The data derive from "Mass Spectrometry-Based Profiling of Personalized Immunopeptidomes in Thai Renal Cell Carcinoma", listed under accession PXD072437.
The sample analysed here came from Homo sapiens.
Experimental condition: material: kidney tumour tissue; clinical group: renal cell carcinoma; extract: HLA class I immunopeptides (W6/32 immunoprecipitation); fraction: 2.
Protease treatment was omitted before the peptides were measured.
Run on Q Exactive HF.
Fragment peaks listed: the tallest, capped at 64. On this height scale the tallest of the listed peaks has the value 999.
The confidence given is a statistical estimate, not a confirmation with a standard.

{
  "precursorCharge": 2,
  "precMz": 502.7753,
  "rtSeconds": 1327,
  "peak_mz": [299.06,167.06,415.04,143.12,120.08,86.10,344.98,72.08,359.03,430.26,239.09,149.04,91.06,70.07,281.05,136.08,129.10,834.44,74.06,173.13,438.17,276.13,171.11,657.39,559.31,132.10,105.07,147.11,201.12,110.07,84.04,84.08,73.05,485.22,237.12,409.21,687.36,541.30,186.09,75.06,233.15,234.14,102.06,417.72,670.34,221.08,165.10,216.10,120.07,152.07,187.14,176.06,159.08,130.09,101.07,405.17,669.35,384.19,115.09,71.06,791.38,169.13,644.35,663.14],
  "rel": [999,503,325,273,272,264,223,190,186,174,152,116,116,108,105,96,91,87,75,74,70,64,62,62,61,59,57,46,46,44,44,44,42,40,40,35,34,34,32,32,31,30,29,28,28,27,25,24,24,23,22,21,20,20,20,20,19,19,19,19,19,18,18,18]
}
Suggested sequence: GIFQEPVSK - 99%
PTMs: none
Mass error: +2.2 ppm
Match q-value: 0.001
From protein: Very large A-kinase anchor protein (CRYBG3, Q68DQ2)
Order not fixed by the main ion series: G1-I2, P6-V7
Fragment annotation: 70.07 = immonium P; 72.08 = immonium V; 84.04 = immonium E-18; 84.08 = immonium K-17; 86.10 = immonium L/I; 101.07 = immonium Q; 102.06 = immonium E; 120.08 = immonium F; 129.10 = y1-18; 130.09 = y1-17; 143.12 = a2; 147.11 = y1; 171.11 = b2; 234.14 = y2; 405.17 = internal FQE; 409.21 = y7-17^2; 417.72 = y7^2; 430.26 = y4; 541.30 = y5-18; 559.31 = y5; 669.35 = y6-18; 670.34 = y6-17; 687.36 = y6; 834.44 = y7